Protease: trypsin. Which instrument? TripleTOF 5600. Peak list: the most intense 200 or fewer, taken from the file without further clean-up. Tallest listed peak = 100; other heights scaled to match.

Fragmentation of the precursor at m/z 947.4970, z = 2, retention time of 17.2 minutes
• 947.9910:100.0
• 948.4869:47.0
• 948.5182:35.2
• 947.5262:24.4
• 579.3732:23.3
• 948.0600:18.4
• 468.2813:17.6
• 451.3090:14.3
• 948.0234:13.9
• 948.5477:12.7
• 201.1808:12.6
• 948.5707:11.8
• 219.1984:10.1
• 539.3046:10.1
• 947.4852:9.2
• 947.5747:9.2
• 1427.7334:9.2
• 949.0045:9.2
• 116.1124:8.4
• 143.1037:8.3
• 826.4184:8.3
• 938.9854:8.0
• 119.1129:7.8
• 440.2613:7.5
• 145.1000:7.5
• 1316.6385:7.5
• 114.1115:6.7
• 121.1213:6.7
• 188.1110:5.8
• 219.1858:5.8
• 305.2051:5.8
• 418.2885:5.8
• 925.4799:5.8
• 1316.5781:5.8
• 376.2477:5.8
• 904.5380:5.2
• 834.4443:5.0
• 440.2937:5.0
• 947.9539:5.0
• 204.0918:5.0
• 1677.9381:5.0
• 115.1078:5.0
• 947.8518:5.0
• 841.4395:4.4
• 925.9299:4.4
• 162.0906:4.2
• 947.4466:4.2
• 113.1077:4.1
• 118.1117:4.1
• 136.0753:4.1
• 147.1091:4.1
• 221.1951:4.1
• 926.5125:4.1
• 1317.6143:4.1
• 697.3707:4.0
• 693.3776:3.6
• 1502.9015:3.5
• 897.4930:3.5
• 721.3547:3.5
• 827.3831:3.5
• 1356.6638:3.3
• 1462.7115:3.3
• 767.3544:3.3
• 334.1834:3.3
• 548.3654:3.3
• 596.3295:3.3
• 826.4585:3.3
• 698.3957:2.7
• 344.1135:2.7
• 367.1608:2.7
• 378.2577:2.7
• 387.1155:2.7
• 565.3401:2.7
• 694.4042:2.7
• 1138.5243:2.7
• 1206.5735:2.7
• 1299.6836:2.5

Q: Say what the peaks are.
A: y1 +K[iTRAQ8plex] 451.3090; y3 +GA 579.3732; b1 +[iTRAQ8plex]-Y 468.2813; b2 +A 539.3046; b3 +G 596.3295; b4 +T 697.3707; b5 +E 826.4184; b6 +V 925.4799; a6 897.4930; parent-NH3 2+ 938.9854; Imm-Y 136.0753; tag reporter 113.1077; tag reporter 114.1115; tag reporter 115.1078; tag reporter 116.1124; tag reporter 118.1117; tag reporter 119.1129; tag reporter 121.1213

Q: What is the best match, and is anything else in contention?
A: {"[iTRAQ8plex]-YAGTEVEFNGAK[iTRAQ8plex]": 0.99}